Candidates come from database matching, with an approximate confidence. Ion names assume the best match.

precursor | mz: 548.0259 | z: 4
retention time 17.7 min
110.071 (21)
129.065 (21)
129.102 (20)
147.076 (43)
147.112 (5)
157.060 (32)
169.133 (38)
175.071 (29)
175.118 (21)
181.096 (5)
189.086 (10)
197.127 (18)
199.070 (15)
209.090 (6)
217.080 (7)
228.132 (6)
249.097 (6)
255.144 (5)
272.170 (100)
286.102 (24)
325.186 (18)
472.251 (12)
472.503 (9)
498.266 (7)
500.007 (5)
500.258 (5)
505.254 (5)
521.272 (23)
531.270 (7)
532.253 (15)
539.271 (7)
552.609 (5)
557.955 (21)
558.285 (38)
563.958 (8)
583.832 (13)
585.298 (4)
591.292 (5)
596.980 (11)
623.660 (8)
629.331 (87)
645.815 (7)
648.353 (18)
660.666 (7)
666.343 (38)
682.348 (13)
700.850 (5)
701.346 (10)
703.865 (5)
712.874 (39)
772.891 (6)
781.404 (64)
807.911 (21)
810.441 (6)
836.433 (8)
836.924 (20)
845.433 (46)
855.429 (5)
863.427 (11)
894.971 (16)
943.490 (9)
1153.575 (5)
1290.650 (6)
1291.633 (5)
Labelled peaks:
y1 +R	175.118
y2 +P	272.170
y4 +PE	498.266
y5 +S	585.298
y6 +P	682.348
y7 +K	810.441
y10 2+ +SIR	583.832
y11 2+ +E	648.353
y12 2+ +E	712.874
y13 2+ +H	781.404
y13 3+	521.272
y14 2+ +Q	845.433
y14 3+	563.958
y15 2+ +V	894.971
y15 3+	596.980
y16 2+ +P	943.490
y16 3+	629.331
y16 4+	472.251
b2 +SS	175.071
y2-NH3	255.144
y12-H2O 2+	703.865
y13-NH3 2+	772.891
y14-H2O 2+	836.433
y14-NH3 2+	836.924
b2-H2O	157.060
b3-H2O	286.102
a2	147.076
int PV-CO	169.133
int SE-CO	189.086
int PV	197.127
int SE-H2O	199.070
int SE	217.080
int VQ	228.132
int PVQ	325.186
immonium H	110.071
y16 4+ M+1	472.503
Candidate: SSEPVQHEESIRKPSPEPR
Confidence: very high, 99%
PTMs: none; Theoretical neutral mass: 2188.0873 Da; Error: -5.8 ppm; Matched intensity: 73%; From protein: Tight junction protein 2 (TJP2, Q9UDY2); Location: 952-970; Protein's organism: Homo sapiens; Precursor neutral mass: 2188.074 Da; Stretches of unproven order: S10-R12, P16-E17

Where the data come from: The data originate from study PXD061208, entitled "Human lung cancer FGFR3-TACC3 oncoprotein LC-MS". The sample was sourced from Homo sapiens. The proteins were cleaved with trypsin. The mass spectrometer used was Orbitrap Exploris 480, with HCD as the fragmentation method.